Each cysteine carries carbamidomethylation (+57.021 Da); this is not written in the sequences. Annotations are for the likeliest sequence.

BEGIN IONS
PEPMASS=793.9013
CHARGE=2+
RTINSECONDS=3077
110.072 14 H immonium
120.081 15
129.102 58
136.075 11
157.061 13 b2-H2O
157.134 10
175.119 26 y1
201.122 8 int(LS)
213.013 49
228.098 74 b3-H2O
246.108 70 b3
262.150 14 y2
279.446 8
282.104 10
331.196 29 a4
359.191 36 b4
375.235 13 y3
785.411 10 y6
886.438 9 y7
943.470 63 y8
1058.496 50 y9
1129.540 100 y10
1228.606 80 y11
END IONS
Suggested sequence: SSAIVADGTWSHLSR
Conf.: 99%
Could also be: -
Monoisotopic mass: 1585.7849 Da | Mass error: +2.0 ppm

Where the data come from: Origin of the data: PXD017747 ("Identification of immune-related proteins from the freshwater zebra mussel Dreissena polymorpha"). Source species: Dreissena polymorpha. Peptides were generated by digestion with trypsin. The spectra were recorded on Q Exactive HF.